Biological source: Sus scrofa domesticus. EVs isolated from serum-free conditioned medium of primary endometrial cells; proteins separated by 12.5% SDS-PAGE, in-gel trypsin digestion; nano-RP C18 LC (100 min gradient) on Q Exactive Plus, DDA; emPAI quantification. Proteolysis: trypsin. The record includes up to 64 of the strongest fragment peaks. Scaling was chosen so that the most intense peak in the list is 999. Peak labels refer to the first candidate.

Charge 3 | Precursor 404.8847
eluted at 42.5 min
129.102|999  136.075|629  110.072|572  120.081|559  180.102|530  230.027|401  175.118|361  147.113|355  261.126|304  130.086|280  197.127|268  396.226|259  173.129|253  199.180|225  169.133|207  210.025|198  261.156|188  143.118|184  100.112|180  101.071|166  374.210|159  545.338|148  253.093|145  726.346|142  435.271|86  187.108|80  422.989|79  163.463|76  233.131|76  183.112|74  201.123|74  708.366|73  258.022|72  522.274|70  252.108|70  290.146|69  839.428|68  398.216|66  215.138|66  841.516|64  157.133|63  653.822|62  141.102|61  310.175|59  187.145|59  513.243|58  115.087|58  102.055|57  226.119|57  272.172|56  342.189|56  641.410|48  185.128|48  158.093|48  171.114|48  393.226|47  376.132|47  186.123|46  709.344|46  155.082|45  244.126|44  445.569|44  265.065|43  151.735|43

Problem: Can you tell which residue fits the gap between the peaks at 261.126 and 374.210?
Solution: The gap equals 113.084 and corresponds to leucine or isoleucine (L/I), which has a residue mass of 113.084.

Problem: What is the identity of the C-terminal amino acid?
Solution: Lysine, K.

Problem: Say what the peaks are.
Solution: 129.102 y1-H2O, 110.072 imm. H, 147.113 y1, 261.126 b2, 130.086 y1-NH3, 197.127 b2-CH4SO, 261.156 y2, 374.210 b3, 726.346 y6, 233.131 a2, 839.428 y7, 398.216 y3, 513.243 y4, 244.126 y2-NH3

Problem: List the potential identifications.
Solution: LM[+15.9949]LLNVDHNK [very high]

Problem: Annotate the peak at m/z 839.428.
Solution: You are looking at y7 at m/z 839.428, which corresponds to the last 7 residues (LNVDHNK), charge 1+.

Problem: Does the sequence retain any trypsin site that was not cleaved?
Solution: No site was missed.